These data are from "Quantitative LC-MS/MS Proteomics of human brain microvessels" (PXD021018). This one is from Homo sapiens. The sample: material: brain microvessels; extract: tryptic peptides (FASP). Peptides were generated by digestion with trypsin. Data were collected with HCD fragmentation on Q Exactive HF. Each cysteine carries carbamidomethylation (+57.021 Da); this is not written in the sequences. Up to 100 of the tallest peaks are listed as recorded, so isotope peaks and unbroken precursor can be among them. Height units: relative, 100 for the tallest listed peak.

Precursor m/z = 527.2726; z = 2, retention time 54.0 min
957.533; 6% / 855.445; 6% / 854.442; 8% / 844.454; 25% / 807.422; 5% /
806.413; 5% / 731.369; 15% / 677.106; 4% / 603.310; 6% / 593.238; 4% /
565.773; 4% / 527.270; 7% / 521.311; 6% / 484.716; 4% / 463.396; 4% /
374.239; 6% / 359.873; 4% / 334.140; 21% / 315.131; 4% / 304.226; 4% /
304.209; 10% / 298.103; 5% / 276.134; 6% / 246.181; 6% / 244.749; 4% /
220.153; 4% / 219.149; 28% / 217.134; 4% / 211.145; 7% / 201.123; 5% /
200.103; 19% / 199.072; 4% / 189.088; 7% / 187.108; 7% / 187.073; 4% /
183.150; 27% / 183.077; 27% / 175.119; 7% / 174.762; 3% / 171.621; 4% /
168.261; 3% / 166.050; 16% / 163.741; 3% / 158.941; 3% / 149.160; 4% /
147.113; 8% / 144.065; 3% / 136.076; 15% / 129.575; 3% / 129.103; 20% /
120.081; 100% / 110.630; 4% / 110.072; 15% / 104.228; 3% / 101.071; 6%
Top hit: AQDAFFQVK (prob. 99%)
Mods: none
Molecular formula: C49H72N12O14
Error: +1.5 ppm
Intensity explained: 46%
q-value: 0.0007
Protein match: Delta(3,5)-Delta(2,4)-dienoyl-CoA isomerase, mitochondrial (ECH1, Q13011)
Protein's organism: Homo sapiens
Cleavage: one end was not made by the enzyme
Residues whose order the peaks leave open: A1-Q2, A4-F5
Identified fragments:
mz,ion
101.071,imm Q
120.081,imm F
129.103,y1-H2O
147.113,y1
183.077,b2-NH3
200.103,b2
246.181,y2
298.103,b3-NH3
315.131,b3
334.140,internal DAF
374.239,y3
521.311,y4
527.270,p++
854.442,y7
855.445,y7 isotope